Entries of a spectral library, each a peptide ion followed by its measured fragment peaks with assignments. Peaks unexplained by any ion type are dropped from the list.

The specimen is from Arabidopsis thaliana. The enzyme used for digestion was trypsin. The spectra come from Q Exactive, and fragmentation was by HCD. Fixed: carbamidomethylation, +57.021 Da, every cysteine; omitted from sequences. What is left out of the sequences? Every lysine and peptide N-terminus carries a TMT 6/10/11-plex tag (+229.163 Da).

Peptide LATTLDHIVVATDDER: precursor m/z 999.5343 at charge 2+
  110.070  12 immonium H
  175.119  39 y1
  230.170  80 whole tag
  304.161  100 y2
  315.258  24 a1
  343.254  46 b1
  386.297  9 a2
  414.289  25 b2
  419.188  28 y3
  515.338  21 b3
  547.823  14 b8^2
  597.357  11 b9^2
  598.375  7 b4-H2O
  616.387  21 b4
  635.263  5 y5
  646.893  6 b10^2
  706.291  17 y6
  729.468  15 b5
  805.368  17 y7
  844.497  91 b6
  904.442  27 y8
  953.554  8 a7
  981.554  40 b7
  990.531  23 p-H2O^2
  1017.529  18 y9
  1094.635  17 b8
  1154.578  77 y10
  1193.693  12 b9
  1269.597  14 y11
  1292.773  12 b10
  1363.807  5 b11
  1382.681  9 y12
  1483.752  8 y13
  1655.822  9 y15
Probability: 99%

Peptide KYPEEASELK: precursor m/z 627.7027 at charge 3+
  227.103  7 internal PE
  230.170  64 whole tag
  294.217  32 b1^2
  375.749  56 b2^2
  376.279  54 y1
  488.796  71 b4^2
  489.360  49 y2
  553.318  100 b5^2
  559.436  6 a1
  587.427  30 b1
  588.836  39 b6^2
  621.699  54 p-H2O^3
  623.346  10 b7-H2O^2
  632.352  41 b7^2
  647.839  6 y9^2
  687.863  12 b8-H2O^2
  696.874  67 b8^2
  705.435  65 y4
  722.498  9 a2
  750.489  26 b2
  753.416  24 b9^2
  776.470  60 y5
  887.504  7 y6-H2O
  905.515  37 y6
  976.576  6 b4
  1034.558  14 y7
  1105.631  13 b5
  1131.606  61 y8
  1176.664  7 b6
  1294.671  21 y9
  1392.742  13 b8
Probability: 99%

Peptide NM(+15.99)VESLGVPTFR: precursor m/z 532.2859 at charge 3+
  120.081  40 immonium F
  173.128  12 internal SL-CO
  175.119  21 y1
  201.122  7 internal SL
  230.170  16 whole tag
  260.647  21 y4^2
  305.159  8 y2-NH3
  344.213  23 b1
  423.234  15 y3
  427.249  8 b2-CH4SO
  491.248  52 b2
  503.260  25 y4-NH3
  520.287  100 y4
  526.314  6 b3-CH4SO
  562.324  10 a3
  590.315  28 b3
  619.354  9 y5
  655.358  12 b4-CH4SO
  676.376  80 y6
  719.357  23 b4
  788.379  26 b5-H2O
  789.458  6 y7
  806.390  34 b5
  876.492  32 y8
  912.497  15 b7-CH4SO
  976.493  31 b7
  1005.529  7 y9
Probability: 99%